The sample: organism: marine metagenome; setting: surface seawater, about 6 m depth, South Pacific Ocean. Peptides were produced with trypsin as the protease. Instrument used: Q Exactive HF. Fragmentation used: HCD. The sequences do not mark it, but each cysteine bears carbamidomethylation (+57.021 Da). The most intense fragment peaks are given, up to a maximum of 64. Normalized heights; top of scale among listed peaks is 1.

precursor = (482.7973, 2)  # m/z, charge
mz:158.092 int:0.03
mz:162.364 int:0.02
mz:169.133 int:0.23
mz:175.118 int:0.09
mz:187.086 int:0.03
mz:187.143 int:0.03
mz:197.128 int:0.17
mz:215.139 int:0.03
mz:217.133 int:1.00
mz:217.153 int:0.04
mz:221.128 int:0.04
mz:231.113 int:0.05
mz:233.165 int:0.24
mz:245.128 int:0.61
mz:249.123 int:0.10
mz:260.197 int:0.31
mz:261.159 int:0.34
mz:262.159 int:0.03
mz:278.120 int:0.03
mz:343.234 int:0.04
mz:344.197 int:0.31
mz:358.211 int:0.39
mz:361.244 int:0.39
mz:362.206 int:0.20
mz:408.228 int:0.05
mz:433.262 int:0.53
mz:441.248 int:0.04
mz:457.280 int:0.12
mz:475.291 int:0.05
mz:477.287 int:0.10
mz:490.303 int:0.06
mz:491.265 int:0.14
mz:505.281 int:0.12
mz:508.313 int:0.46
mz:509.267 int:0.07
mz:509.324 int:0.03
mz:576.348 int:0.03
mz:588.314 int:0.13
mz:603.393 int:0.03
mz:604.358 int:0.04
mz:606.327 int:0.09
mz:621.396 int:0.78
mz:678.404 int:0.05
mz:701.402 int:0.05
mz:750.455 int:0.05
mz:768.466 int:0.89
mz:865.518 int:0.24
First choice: VPFLFTLK
Match confidence: 99%
Modified residues: none
Elemental formula: C50H77N9O10
Error: +0.7 ppm
Bond coverage: 6 of 7
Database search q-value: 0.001
Measured neutral mass: 963.580 Da
Fragment assignments: a(2) = 169.13 | int(TL-CO) = 187.14 | b(2) = 197.13 | int(TL) = 215.14 | int(PF-CO) = 217.13 | int(FT-CO) = 221.13 | int(FT-H2O) = 231.11 | int(FL-CO) = 233.17 | int(PF) = 245.13 | int(FT) = 249.12 | y(2) = 260.20 | int(FL) = 261.16 | y(3)-H2O = 343.23 | b(3) = 344.20 | int(PFL) = 358.21 | y(3) = 361.24 | int(LFT) = 362.21 | int(FLF) = 408.23 | y(7)++ = 433.26 | b(4) = 457.28 | int(LFTL) = 475.29 | y(4)-H2O = 490.30 | int(PFLF) = 505.28 | y(4) = 508.31 | int(PFLFT) = 606.33 | y(5) = 621.40 | y(6)-H2O = 750.46 | y(6) = 768.47 | y(7) = 865.52